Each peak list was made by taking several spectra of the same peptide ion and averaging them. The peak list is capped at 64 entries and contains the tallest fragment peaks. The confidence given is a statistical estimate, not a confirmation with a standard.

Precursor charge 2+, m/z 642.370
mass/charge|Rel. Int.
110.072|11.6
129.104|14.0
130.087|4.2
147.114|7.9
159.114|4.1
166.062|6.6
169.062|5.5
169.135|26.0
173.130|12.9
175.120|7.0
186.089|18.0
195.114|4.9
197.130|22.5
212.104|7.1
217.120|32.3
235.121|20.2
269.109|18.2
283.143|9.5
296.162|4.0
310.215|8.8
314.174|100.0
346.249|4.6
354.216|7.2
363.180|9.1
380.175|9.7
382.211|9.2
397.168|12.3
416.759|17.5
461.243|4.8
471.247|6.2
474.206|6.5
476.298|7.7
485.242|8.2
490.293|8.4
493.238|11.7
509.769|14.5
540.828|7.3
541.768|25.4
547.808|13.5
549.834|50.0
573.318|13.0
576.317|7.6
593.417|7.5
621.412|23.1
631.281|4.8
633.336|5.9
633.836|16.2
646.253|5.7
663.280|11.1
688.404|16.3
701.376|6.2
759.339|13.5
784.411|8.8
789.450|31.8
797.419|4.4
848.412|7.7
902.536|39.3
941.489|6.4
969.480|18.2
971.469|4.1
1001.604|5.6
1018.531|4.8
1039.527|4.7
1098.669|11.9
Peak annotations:
| m/z | ion |
|---|---|
| 147.114 | y1 +K |
| 346.249 | y3 +KA |
| 688.404 | y7 |
| 789.450 | y8 +T |
| 902.536 | y9 +L |
| 1001.604 | y10 +V |
| 1098.669 | y11 +P |
| 549.834 | y11++ |
| 186.089 | b2 +AN |
| 283.143 | b3 +P |
| 382.211 | b4 +V |
| 129.104 | y1-H2O |
| 130.087 | y1-NH3 |
| 540.828 | y11-H2O++ |
| 169.062 | b2-NH3 |
| 354.216 | a4 |
| 310.215 | internal PVL |
Proposed sequence: ANPVLTGAVDKAK - 0.99
PTMs: none
Explained intensity: 29%
Bonds covered: 7 of 12
From protein: 2,3-bisphosphoglycerate-independent phosphoglycerate mutase (gpmI, P37689)
Residues: 95-107
Organism: Escherichia coli

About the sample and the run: The sample was prepared from Escherichia coli. Fragment ions were generated by HCD.